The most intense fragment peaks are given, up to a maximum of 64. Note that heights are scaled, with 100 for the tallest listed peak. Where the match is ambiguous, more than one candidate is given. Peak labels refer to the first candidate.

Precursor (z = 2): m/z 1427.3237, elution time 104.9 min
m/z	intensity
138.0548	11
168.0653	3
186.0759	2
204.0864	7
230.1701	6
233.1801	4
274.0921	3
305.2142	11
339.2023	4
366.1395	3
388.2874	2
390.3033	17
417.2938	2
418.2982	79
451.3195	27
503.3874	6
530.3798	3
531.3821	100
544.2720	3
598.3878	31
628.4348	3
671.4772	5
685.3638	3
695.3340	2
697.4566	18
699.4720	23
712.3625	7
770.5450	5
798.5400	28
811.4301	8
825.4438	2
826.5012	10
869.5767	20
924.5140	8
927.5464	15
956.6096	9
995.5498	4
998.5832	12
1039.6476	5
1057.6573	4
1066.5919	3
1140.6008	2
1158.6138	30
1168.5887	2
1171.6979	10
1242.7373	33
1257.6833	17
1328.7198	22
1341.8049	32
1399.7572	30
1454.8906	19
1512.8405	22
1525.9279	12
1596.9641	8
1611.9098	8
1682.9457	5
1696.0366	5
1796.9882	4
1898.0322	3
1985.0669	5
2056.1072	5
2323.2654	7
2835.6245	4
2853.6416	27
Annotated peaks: [(451.3195, "y1 +K[TMTpro]"), (598.3878, "y2 +F"), (697.4566, "y3 +V"), (826.5012, "y4 +E"), (927.5464, "y5 +T"), (998.5832, "y6 +A"), (1158.6138, "y7 +C[Carbamidomethyl]"), (1257.6833, "y8 +V"), (1328.7198, "y9 +A"), (1399.7572, "y10 +A"), (1512.8405, "y11 +I"), (1611.9098, "y12 +V"), (1682.9457, "y13 +A"), (1796.9882, "y14 +N"), (1898.0322, "y15 +T"), (1985.0669, "y16 +S"), (2056.1072, "y17 +A"), (2323.2654, "y20 +PAV"), (418.2982, "b1 +[TMTpro]-I"), (531.3821, "b2 +I"), (628.4348, "b3 +P"), (699.4720, "b4 +A"), (798.5400, "b5 +V"), (869.5767, "b6 +A"), (956.6096, "b7 +S"), (1057.6573, "b8 +T"), (1171.6979, "b9 +N"), (1242.7373, "b10 +A"), (1341.8049, "b11 +V"), (1454.8906, "b12 +I"), (1525.9279, "b13 +A"), (1596.9641, "b14 +A"), (1696.0366, "b15 +V"), (1140.6008, "y7-18"), (1039.6476, "b8-18"), (390.3033, "a1"), (503.3874, "a2"), (671.4772, "a4"), (770.5450, "a5"), (2853.6416, "parent"), (339.2023, "PAVA internal"), (305.2142, "cleaved tag")]
Interpretation: [TMTpro]-IIPAVASTNAVIAAVC[Carbamidomethyl]ATEVFK[TMTpro] 0.99
Modified residues: a TMTpro tag on the N-terminus, carbamidomethylation on C16 and a TMTpro tag on K22
Elemental formula: C117[13C]14H219N27[15N]4O36S
Share of listed intensity explained: 89%
Organism: Rattus norvegicus
Precursor neutral mass: 2852.633 Da
Stretches of unproven order: none

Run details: Organism(s): Rattus norvegicus. For digestion, trypsin was used. Data acquired on Q Exactive HF.